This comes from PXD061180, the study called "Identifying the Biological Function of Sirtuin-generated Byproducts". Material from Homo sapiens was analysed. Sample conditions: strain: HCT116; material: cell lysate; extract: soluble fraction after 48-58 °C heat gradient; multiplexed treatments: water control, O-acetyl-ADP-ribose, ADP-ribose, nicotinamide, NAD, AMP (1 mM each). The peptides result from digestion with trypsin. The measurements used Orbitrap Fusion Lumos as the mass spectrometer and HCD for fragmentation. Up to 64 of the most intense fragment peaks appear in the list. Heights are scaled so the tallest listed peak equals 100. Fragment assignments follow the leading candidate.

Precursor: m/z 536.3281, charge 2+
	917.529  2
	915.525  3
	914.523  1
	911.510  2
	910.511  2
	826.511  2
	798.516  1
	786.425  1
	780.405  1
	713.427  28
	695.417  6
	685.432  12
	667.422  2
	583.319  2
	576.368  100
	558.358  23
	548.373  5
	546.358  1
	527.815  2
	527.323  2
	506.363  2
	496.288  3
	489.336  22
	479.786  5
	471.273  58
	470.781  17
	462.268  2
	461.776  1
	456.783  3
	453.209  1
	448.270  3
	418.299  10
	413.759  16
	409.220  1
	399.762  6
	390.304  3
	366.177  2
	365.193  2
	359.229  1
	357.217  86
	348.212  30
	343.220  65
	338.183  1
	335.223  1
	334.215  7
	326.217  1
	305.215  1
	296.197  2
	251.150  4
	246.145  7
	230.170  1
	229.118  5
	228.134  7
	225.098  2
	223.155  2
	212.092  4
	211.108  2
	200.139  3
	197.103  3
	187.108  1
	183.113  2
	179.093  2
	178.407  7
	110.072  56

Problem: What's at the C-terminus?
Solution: L/I = leucine or isoleucine.

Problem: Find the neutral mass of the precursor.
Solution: 1070.642 Da. Working: subtract the proton mass 1.00728 from the m/z, then multiply by 2.

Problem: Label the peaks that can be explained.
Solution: y2 +NL at 246.145, y3 +L at 359.229, y4 +H at 496.288, y5 +S at 583.319, b1 +[TMTpro]-L at 418.299, b2 +A at 489.336, b3 +S at 576.368, b4 +H at 713.427, b4 2+ at 357.217, b5 +L at 826.511, b5 2+ at 413.759, b6 2+ +N at 470.781, y2-H2O at 228.134, y2-NH3 at 229.118, b3-H2O at 558.358, b4-H2O at 695.417, b4-H2O 2+ at 348.212, b6-H2O 2+ at 461.776, b6-NH3 2+ at 462.268, a1 at 390.304, a3 at 548.373, a4 at 685.432, a5 at 798.516, prec-H2O 2+ at 527.323, prec-NH3 2+ at 527.815, int SH-CO at 197.103, int HL-CO at 223.155, int SH at 225.098, int HL at 251.150, int SHL at 338.183, int HLN at 365.193, int ASHL at 409.220, immonium H at 110.072, cleaved tag at 305.215

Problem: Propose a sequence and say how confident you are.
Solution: [TMTpro]-LASHLNL - 0.99

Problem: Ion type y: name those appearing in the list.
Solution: y2, y3, y4 and y5.

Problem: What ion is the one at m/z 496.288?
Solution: The peak at m/z 496.288 comes from y4, that is, the last 4 residues (HLNL), charge 1+.